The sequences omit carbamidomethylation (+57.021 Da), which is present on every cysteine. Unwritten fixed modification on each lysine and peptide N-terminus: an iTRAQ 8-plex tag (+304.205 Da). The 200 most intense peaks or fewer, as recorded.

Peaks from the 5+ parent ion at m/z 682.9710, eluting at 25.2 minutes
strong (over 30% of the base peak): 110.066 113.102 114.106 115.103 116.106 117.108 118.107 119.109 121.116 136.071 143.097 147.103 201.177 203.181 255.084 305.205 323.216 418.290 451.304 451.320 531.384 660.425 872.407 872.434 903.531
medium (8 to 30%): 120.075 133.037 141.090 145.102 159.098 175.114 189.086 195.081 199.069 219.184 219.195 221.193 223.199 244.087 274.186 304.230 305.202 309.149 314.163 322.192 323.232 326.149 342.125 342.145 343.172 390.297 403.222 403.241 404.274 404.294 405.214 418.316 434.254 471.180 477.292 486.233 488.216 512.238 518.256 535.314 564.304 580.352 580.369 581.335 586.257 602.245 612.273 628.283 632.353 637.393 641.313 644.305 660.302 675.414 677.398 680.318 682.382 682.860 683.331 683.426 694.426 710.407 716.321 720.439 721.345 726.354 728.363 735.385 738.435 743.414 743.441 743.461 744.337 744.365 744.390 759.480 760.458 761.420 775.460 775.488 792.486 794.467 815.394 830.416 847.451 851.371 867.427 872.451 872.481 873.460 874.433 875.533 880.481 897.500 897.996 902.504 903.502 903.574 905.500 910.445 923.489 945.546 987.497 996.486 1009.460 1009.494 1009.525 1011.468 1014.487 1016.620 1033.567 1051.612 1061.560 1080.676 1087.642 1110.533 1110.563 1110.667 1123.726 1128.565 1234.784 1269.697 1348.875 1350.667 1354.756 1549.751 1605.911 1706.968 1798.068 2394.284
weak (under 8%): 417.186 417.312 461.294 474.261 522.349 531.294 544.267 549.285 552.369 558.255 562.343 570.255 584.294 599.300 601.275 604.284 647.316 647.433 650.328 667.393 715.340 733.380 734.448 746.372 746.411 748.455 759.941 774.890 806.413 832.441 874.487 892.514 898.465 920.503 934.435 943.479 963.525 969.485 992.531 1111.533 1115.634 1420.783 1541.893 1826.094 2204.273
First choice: ILEDQIAESGEQSTSVKDEYEK
Assignment confidence: almost certain, 99%
Modified residues: only the fixed ones | Formula: C126[13C]21H240N35[15N]3O53 | Calculated mass: 3409.7869 Da | Matched intensity: 26% | Bonds covered: 17 of 21 | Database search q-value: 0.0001 | From protein: WIT1/2 N-terminal helical bundle domain-containing protein (Ahy_B03g067677, A0A445A7H2) | Protein positions: 822-843 | Protein's organism: Arachis hypogaea | Neutral mass: 3409.819 Da | Order not fixed by the main ion series: E8-Q12
Interpreted peaks:
| m/z | ion |
|---|---|
| 451.32 | y1 |
| 580.37 | y2 |
| 743.44 | y3 |
| 872.48 | y4 |
| 987.50 | y5 |
| 710.41 | y6++ |
| 759.94 | y7++ |
| 1605.91 | y8 |
| 1706.97 | y9 |
| 897.50 | y10++ |
| 418.29 | b1 |
| 531.38 | b2 |
| 660.43 | b3 |
| 775.46 | b4 |
| 903.50 | b5 |
| 1016.62 | b6 |
| 1087.64 | b7 |
| 969.49 | y5-H2O |
| 794.47 | y8-H2O++ |
| 390.30 | a1 |
| 113.10 | reporter |
| 114.11 | reporter |
| 115.10 | reporter |
| 116.11 | reporter |
| 117.11 | reporter |
| 118.11 | reporter |
| 119.11 | reporter |
| 121.12 | reporter |
| 898.00 | y10++ isotope |

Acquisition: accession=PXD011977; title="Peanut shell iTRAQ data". Sample source (organism): Arachis hypogaea. Experimental condition: run type: fraction series; material: shell; extract: high-pH reversed-phase peptide fraction; itraq channels: mixed treatment conditions. Protease used: trypsin. Acquisition was done on TripleTOF 5600.